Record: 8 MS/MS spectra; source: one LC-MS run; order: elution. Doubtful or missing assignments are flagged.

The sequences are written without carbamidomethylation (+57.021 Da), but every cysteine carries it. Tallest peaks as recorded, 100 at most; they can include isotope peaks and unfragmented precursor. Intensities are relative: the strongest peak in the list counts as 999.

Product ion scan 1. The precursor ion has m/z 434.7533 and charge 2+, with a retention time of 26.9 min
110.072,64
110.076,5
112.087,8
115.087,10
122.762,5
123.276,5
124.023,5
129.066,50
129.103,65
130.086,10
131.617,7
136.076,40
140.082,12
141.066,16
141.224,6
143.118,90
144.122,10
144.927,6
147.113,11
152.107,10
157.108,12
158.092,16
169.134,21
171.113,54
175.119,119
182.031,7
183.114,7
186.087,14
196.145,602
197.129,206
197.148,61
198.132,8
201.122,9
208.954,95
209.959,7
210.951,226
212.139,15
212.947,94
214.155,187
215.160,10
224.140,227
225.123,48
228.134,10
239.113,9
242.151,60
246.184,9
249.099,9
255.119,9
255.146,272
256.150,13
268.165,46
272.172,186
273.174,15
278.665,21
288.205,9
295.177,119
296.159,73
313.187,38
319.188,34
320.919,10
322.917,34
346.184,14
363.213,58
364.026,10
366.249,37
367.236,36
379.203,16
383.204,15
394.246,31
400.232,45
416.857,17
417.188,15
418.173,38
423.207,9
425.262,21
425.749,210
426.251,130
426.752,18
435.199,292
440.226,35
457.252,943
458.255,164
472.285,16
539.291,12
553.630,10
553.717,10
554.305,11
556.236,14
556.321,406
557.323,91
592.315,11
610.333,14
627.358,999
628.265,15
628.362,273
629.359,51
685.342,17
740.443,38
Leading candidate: QLAVGQPR
Reliability: 99%
Modified residues: none | Calculated monoisotopic mass: 867.4926 Da | Bonds covered: 7 of 7
Ions assigned: y1 = 175.119 | y2 = 272.172 | y3 = 400.232 | y4 = 457.252 | y5 = 556.321 | y5^2+ = 278.665 | y6 = 627.358 | y7 = 740.443 | b2 = 242.151 | b3 = 313.187 | y1-18 = 157.108 | y1-17 = 158.092 | y2-17 = 255.146 | y3-17 = 383.204 | y4-17 = 440.226 | y5-17 = 539.291 | y6-17 = 610.333 | b2-18 = 224.140 | b2-17 = 225.123 | b3-18 = 295.177 | b3-17 = 296.159 | b4-18 = 394.246 | a2 = 214.155 | prec-18^2+ = 425.749 | int(AV-28) = 143.118 | int(AV) = 171.113 | int(GQ) = 186.087 | int(AVG) = 228.134 | Imm-R-17 = 112.087 | int(AV-28) isotope = 144.122 | a2 isotope = 215.160 | y2-17 isotope = 256.150 | y2 isotope = 273.174 | prec-18^2+ isotope = 426.251 | prec-18^2+ 2nd isotope = 426.752 | y4 isotope = 458.255 | y5 isotope = 557.323 | y6 isotope = 628.362

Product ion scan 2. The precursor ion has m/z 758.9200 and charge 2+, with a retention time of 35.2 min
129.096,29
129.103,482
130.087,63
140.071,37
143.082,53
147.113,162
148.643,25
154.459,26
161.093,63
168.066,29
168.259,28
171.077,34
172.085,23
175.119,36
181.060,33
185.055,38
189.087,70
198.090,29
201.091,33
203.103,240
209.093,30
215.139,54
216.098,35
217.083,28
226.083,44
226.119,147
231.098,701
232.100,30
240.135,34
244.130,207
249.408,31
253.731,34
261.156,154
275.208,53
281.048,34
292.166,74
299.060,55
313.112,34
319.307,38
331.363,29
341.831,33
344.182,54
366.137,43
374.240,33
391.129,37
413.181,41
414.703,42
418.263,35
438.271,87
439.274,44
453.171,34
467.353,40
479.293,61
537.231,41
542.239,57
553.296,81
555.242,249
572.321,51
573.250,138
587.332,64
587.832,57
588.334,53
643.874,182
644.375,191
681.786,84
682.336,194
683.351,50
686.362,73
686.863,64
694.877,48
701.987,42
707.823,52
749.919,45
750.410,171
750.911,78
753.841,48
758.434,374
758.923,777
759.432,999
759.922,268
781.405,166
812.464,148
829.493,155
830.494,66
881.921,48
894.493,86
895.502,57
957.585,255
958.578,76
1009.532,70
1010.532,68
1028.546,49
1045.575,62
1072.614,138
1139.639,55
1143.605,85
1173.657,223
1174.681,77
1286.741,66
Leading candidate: TEITDKLRGEINK
Reliability: 99%
Modified residues: none | Calculated monoisotopic mass: 1515.8257 Da | Bonds covered: 8 of 12
Ions assigned: y1 = 147.113 | y2 = 261.156 | y3 = 374.240 | y7 = 829.493 | y8 = 957.585 | y8^2+ = 479.293 | y9 = 1072.614 | y10 = 1173.657 | y10^2+ = 587.332 | y11 = 1286.741 | y11^2+ = 643.874 | b2 = 231.098 | b3 = 344.182 | b10 = 1143.605 | y1-18 = 129.103 | y1-17 = 130.087 | y2-17 = 244.130 | y7-17 = 812.464 | a2 = 203.103 | prec-18^2+ = 749.919 | prec-17^2+ = 750.410 | prec^2+ = 758.923 | int(TD-28) = 189.087 | int(IT) = 215.139 | int(TD) = 217.083 | b2 isotope = 232.100 | y10^2+ isotope = 587.832 | y10^2+ 2nd isotope = 588.334 | y11^2+ isotope = 644.375 | prec-17^2+ isotope = 750.911 | y7 isotope = 830.494

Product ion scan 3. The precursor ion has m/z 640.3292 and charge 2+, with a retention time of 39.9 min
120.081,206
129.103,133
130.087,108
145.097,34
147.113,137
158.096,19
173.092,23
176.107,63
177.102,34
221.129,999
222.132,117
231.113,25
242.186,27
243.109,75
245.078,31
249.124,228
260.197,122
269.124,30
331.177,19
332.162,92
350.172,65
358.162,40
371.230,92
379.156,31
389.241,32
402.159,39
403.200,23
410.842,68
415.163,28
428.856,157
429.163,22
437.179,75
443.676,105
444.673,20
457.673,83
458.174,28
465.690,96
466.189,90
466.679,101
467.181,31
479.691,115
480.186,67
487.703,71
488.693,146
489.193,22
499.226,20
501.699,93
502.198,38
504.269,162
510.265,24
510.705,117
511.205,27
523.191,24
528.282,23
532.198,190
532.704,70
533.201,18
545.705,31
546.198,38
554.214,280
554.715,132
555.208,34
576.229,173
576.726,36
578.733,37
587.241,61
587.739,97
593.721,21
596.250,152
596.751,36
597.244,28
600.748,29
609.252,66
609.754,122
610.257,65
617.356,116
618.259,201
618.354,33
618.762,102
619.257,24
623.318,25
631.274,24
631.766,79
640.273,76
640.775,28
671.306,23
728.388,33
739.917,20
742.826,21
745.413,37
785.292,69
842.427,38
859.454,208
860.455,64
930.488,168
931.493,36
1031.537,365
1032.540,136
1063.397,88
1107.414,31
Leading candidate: TFTANQIDEIK
Reliability: 99%
Modified residues: none | Calculated monoisotopic mass: 1278.6456 Da | Bonds covered: 9 of 10
Ions assigned: y1 = 147.113 | y2 = 260.197 | y3 = 389.241 | y4 = 504.269 | y5 = 617.356 | y6 = 745.413 | y7 = 859.454 | y8 = 930.488 | y9 = 1031.537 | b2 = 249.124 | b3 = 350.172 | y1-18 = 129.103 | y1-17 = 130.087 | y2-18 = 242.186 | y3-18 = 371.230 | y6-17 = 728.388 | y7-17 = 842.427 | b2-18 = 231.113 | b3-18 = 332.162 | b4-18 = 403.200 | a2 = 221.129 | int(TA-28) = 145.097 | int(TA) = 173.092 | int(NQ) = 243.109 | int(DE) = 245.078 | int(IDE) = 358.162 | Imm-F = 120.081 | a2 isotope = 222.132 | y5 isotope = 618.354 | y7 isotope = 860.455 | y8 isotope = 931.493 | y9 isotope = 1032.540

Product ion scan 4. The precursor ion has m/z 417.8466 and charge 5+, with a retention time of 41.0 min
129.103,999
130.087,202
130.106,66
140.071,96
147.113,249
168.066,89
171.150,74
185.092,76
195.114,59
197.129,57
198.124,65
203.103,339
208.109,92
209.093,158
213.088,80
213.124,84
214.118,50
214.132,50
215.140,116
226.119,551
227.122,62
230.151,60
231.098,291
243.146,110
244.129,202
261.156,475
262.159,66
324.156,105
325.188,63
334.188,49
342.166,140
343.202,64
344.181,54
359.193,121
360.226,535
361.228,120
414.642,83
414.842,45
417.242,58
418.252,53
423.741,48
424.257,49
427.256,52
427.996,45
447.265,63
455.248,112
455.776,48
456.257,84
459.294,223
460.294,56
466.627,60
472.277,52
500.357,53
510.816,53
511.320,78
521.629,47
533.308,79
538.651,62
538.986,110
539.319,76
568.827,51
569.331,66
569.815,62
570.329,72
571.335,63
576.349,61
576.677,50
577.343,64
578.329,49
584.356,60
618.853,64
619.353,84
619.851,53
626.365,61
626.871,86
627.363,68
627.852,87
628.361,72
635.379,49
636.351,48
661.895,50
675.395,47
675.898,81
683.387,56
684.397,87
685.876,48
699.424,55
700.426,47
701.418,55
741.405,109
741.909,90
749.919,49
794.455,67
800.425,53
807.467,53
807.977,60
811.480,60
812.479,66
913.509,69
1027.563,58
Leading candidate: KTEITDKLRGEINKVVNK
Reliability: 99%
Modified residues: none | Calculated monoisotopic mass: 2084.1954 Da | Bonds covered: 11 of 17
Ions assigned: y1 = 147.113 | y2 = 261.156 | y3 = 360.226 | y4 = 459.294 | y11^2+ = 635.379 | y12^2+ = 699.424 | y12^3+ = 466.627 | y14^2+ = 807.467 | y14^3+ = 538.651 | y15^3+ = 576.349 | y16^3+ = 619.353 | b2 = 230.151 | b3 = 359.193 | b4 = 472.277 | b11^2+ = 636.351 | b13^2+ = 749.919 | y1-18 = 129.103 | y1-17 = 130.087 | y2-18 = 243.146 | y2-17 = 244.129 | y3-17 = 343.202 | y6-17 = 684.397 | y10-17^2+ = 570.329 | y11-17^2+ = 626.871 | b2-17 = 213.124 | b3-17 = 342.166 | b4-17 = 455.248 | b13-17^2+ = 741.405 | int(TEI) = 344.181 | int(LRGE) = 456.257 | y1-18 isotope = 130.106 | y2 isotope = 262.159 | y3 isotope = 361.228 | y4 isotope = 460.294 | y14^3+ isotope = 538.986 | y14^3+ 2nd isotope = 539.319 | b13-17^2+ isotope = 741.909

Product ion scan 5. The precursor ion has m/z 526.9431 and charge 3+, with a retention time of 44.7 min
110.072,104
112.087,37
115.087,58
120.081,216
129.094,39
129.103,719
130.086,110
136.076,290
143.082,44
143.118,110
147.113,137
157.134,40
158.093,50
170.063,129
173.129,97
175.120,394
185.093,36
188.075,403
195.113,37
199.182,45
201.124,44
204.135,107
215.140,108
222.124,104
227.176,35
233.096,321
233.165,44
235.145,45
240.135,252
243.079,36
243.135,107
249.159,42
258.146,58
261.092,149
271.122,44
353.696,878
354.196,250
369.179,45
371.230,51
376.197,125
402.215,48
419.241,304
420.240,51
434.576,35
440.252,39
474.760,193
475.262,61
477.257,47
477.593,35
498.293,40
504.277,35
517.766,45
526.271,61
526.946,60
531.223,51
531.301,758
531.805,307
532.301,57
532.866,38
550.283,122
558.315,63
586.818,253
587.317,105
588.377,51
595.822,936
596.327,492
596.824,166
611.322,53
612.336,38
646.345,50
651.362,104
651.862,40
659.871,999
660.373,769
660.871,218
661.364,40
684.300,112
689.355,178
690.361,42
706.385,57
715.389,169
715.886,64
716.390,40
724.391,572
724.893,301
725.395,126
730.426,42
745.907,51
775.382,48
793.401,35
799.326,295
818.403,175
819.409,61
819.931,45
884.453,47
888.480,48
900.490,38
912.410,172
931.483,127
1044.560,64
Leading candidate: MEKELLEMRPFR
Reliability: 99%
Modified residues: none | Calculated monoisotopic mass: 1577.8058 Da | Bonds covered: 8 of 11
Ions assigned: y1 = 175.120 | y3 = 419.241 | y5 = 706.385 | y5^2+ = 353.696 | y7^2+ = 474.760 | y8^2+ = 531.301 | y9^2+ = 595.822 | y10^2+ = 659.871 | y10^3+ = 440.252 | y11^2+ = 724.391 | b2 = 261.092 | y1-17 = 158.093 | y3-17 = 402.215 | y4-17 = 558.315 | y5-17 = 689.355 | y6-17 = 818.403 | y7-17 = 931.483 | y9-18^2+ = 586.818 | y10-17^2+ = 651.362 | y11-18^2+ = 715.389 | b2-18 = 243.079 | a2 = 233.096 | prec^3+ = 526.946 | int(LL-28) = 199.182 | int(EL-28) = 215.140 | int(LL) = 227.176 | int(EK-18) = 240.135 | int(EL) = 243.135 | int(EK) = 258.146 | int(KEL) = 371.230 | Imm-R-17 = 112.087 | Imm-F = 120.081 | y5^2+ isotope = 354.196 | y3 isotope = 420.240 | y7^2+ isotope = 475.262 | y8^2+ isotope = 531.805 | y9-18^2+ isotope = 587.317 | y9^2+ isotope = 596.327 | y9^2+ 2nd isotope = 596.824 | y10-17^2+ isotope = 651.862 | y10^2+ isotope = 660.373 | y10^2+ 2nd isotope = 660.871 | y5-17 isotope = 690.361 | y11-18^2+ isotope = 715.886 | y11-18^2+ 2nd isotope = 716.390 | y11^2+ isotope = 724.893 | y11^2+ 2nd isotope = 725.395 | y6-17 isotope = 819.409

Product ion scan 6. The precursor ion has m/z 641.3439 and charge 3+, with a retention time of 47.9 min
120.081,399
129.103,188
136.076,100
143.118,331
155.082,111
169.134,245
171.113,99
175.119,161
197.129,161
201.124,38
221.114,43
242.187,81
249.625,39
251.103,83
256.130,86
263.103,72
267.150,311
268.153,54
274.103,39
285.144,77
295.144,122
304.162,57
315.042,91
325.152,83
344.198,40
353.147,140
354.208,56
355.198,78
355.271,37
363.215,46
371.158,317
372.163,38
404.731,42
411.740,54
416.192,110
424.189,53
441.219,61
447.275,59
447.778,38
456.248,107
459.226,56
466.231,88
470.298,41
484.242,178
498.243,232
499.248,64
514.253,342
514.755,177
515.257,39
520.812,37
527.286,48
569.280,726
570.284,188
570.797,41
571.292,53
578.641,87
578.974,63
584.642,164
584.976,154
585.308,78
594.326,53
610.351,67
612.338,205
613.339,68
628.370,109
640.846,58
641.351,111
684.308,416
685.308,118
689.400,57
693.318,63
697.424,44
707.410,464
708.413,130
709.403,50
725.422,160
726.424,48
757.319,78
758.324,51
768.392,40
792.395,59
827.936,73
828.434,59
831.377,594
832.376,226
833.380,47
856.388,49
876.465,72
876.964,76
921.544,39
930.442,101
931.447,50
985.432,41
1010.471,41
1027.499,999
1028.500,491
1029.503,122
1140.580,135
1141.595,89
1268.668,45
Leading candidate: AVPGTDLKIPVFDAGHER
Reliability: 99%
Modified residues: none | Calculated monoisotopic mass: 1921.0058 Da | Bonds covered: 13 of 17
Ions assigned: y1 = 175.119 | y2 = 304.162 | y3 = 441.219 | y3^2+ = 221.114 | y4 = 498.243 | y4^2+ = 249.625 | y5 = 569.280 | y5^2+ = 285.144 | y6 = 684.308 | y7 = 831.377 | y7^2+ = 416.192 | y8 = 930.442 | y9 = 1027.499 | y9^2+ = 514.253 | y10 = 1140.580 | y10^2+ = 570.797 | y11 = 1268.668 | y15^2+ = 827.936 | y16^2+ = 876.465 | y16^3+ = 584.642 | b2 = 171.113 | y9-17 = 1010.471 | a2 = 143.118 | int(PG) = 155.082 | int(VP-28) = 169.134 | int(VP) = 197.129 | int(LK) = 242.187 | int(PGT) = 256.130 | int(FD) = 263.103 | int(GTD) = 274.103 | int(PVF) = 344.198 | int(VPGT) = 355.198 | int(LKI) = 355.271 | int(PGTD) = 371.158 | int(PVFD) = 459.226 | int(DLKI) = 470.298 | int(PGTDL) = 484.242 | int(PGTDLK) = 612.338 | Imm-F = 120.081 | int(PGTD) isotope = 372.163 | y4 isotope = 499.248 | y9^2+ isotope = 514.755 | y9^2+ 2nd isotope = 515.257 | y5 isotope = 570.284 | y5 2nd isotope = 571.292 | y16^3+ isotope = 584.976 | y16^3+ 2nd isotope = 585.308 | int(PGTDLK) isotope = 613.339 | y6 isotope = 685.308 | y15^2+ isotope = 828.434 | y7 isotope = 832.376 | y7 2nd isotope = 833.380 | y16^2+ isotope = 876.964 | y8 isotope = 931.447 | y9 isotope = 1028.500 | y9 2nd isotope = 1029.503

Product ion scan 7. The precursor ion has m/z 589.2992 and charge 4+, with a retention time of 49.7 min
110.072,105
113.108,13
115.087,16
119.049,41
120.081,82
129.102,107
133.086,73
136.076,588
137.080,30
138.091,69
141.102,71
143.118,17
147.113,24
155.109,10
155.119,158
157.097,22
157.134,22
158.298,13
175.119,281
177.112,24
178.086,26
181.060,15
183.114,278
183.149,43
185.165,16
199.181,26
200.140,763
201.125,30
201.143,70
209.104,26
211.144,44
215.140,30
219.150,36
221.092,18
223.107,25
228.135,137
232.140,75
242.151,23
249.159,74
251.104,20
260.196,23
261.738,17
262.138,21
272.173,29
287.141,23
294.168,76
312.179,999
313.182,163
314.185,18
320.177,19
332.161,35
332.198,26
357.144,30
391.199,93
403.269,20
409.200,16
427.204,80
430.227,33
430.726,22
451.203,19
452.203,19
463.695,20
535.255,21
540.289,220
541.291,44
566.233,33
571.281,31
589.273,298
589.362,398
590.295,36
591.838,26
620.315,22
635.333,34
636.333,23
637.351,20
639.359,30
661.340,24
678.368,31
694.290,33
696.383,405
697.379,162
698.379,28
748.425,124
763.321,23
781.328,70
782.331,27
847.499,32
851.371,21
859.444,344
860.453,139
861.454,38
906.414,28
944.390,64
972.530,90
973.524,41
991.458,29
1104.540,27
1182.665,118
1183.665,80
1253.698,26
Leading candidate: NLYSQDNQHAPLLYGVLDHR isolated at M+1
Reliability: 90%
Modified residues: none | Calculated monoisotopic mass: 2352.1611 Da | Bonds covered: 12 of 19
Ions assigned: y1 = 175.119 | y2 = 312.179 | y3 = 427.204 | y4 = 540.289 | y5 = 639.359 | y6 = 696.383 | y7 = 859.444 | y7^2+ = 430.227 | y8 = 972.530 | y10 = 1182.665 | y10^2+ = 591.838 | y11 = 1253.698 | b2 = 228.135 | b3 = 391.199 | y2-18 = 294.168 | y4-17^2+ = 262.138 | y6-18 = 678.368 | a2 = 200.140 | int(GV-28) = 129.102 | int(GV) = 157.097 | int(PL-28) = 183.149 | int(HA) = 209.104 | int(PL) = 211.144 | int(YG) = 221.092 | int(YS-28) = 223.107 | int(YS) = 251.104 | int(NQHA) = 451.203 | Imm-H = 110.072 | Imm-Y = 136.076 | Imm-Y isotope = 137.080 | a2 isotope = 201.143 | y2 isotope = 313.182 | y2 2nd isotope = 314.185 | y7^2+ isotope = 430.726 | y4 isotope = 541.291 | y7 isotope = 860.453 | y7 2nd isotope = 861.454 | y10 isotope = 1183.665

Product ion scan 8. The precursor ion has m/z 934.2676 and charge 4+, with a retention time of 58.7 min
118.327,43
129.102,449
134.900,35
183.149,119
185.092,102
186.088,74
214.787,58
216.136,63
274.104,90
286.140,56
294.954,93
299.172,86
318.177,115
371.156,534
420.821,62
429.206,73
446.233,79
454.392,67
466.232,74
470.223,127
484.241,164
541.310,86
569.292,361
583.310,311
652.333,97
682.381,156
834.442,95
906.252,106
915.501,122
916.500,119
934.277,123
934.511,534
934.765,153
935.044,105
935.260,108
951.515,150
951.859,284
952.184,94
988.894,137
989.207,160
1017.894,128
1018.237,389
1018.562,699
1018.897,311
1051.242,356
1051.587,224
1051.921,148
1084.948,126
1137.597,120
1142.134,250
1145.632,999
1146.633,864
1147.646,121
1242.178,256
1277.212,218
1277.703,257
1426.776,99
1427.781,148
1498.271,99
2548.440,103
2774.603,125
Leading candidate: LPSGEVVSIGQLASLAQRPVANAGGSKPLTFQIQGNK isolated at M+1
Reliability: 70%
Alternative assignments: LPSGEVVSIGQLASLAQRPVAN(deam)AGGSKPLTFQIQGNK - 10%; LPSGEVVSIGQLASLAQ(deam)RPVANAGGSKPLTFQIQGNK - 5%
Ions assigned for the leading candidate: y3 = 318.177 | y4 = 446.233 | y7 = 834.442 | y10 = 1145.632 | y18^2+ = 915.501 | y25^2+ = 1277.212 | y29^3+ = 988.894 | y30^3+ = 1017.894 | b5 = 484.241 | b6 = 583.310 | b7 = 682.381 | y1-18 = 129.102 | y4-17 = 429.206 | b5-18 = 466.232 | a2 = 183.149 | int(AGG) = 186.088 | int(SGE) = 274.104 | int(GEV) = 286.140 | int(IGQ) = 299.172 | int(PSGE) = 371.156 | int(PSGEV) = 470.223 | int(PSGEVV) = 569.292 | y30^3+ isotope = 1018.237 | y10 isotope = 1146.633 | y10 2nd isotope = 1147.646 | y25^2+ isotope = 1277.703

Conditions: Species: Homo sapiens. The digesting enzyme was trypsin. The peptide ions were fragmented by HCD.